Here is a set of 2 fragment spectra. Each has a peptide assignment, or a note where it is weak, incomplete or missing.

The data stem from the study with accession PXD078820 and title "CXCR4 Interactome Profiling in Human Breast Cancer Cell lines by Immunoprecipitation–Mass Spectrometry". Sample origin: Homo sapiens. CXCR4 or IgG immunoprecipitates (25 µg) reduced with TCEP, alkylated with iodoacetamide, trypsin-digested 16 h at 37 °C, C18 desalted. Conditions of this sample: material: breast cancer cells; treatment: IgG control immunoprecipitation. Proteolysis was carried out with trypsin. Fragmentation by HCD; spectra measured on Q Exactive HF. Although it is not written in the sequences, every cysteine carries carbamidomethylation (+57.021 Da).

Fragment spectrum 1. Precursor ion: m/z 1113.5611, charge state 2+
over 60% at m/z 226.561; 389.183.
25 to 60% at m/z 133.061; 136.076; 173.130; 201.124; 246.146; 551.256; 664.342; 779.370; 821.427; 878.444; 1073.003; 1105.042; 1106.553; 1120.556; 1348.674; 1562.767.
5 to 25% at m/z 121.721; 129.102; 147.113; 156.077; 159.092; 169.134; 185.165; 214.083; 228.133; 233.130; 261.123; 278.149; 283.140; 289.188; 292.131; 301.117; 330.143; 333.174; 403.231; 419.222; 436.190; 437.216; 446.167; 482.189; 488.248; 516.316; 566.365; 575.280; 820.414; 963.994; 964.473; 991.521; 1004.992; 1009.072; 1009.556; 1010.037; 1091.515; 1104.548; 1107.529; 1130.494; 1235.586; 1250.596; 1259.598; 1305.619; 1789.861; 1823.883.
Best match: LGEHNIEVLEGN[Deamidated]EQFINAAK, about even, 50% or LGEHNIEVLEGNEQ[Deamidated]FINAAK, less likely, 35% or anything else, less likely, 15%
Assigned peaks, taking the likeliest candidate:
* 147.113 = y1
* 289.188 = y3
* 403.231 = y4
* 516.316 = y5
* 1562.767 = y14
* 963.994 = y17++
* 437.216 = b4
* 551.256 = b5
* 664.342 = b6
* 1823.883 = b16
* 1004.992 = b18++
* 129.102 = y1-H2O
* 201.124 = y2-NH3
* 1104.548 = precursor-H2O++
* 1105.042 = precursor-NH3++

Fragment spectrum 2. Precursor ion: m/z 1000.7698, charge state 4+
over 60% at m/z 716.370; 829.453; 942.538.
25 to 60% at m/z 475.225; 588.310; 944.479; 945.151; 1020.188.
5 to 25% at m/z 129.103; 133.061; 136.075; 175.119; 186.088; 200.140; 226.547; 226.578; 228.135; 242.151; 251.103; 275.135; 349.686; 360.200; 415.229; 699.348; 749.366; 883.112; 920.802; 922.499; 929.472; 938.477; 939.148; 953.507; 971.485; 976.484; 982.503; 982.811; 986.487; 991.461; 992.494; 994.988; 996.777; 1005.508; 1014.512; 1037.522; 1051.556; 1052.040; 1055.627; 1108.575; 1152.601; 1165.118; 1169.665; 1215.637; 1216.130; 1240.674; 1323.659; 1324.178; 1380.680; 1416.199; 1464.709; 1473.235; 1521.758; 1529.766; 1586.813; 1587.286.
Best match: DYSQYYRTIEELQN[Deamidated]KILTATVDNANILLQIDNAR, less likely, 35% or DYSQYYRTIEELQ[Deamidated]NKILTATVDNANILLQIDNAR, less likely, 15% or DYSQ[Deamidated]YYRTIEELQNKILTATVDNANILLQIDNAR, less likely, 10% or DYSQYYRTIEELQNKILTATVDN[Deamidated]ANILLQIDNAR, less likely, 10% or anything else, less likely, 30%
Assigned peaks, taking the likeliest candidate:
* 175.119 = y1
* 360.200 = y3
* 475.225 = y4
* 588.310 = y5
* 716.370 = y6
* 829.453 = y7
* 415.229 = y7++
* 942.538 = y8
* 1055.627 = y9
* 1169.665 = y10
* 1323.659 = b22++
* 1380.680 = b23++
* 920.802 = b23+++
* 1416.199 = b24++
* 944.479 = b24+++
* 1473.235 = b25++
* 1529.766 = b26++
* 1020.188 = b26+++
* 699.348 = y6-NH3
* 349.686 = y6-H2O++
* 1464.709 = b25-NH3++
* 251.103 = a2
* 186.088 = internal NA
* 200.140 = internal NI-CO
* 228.135 = internal NI
* 242.151 = internal LQ
* 136.075 = immonium Y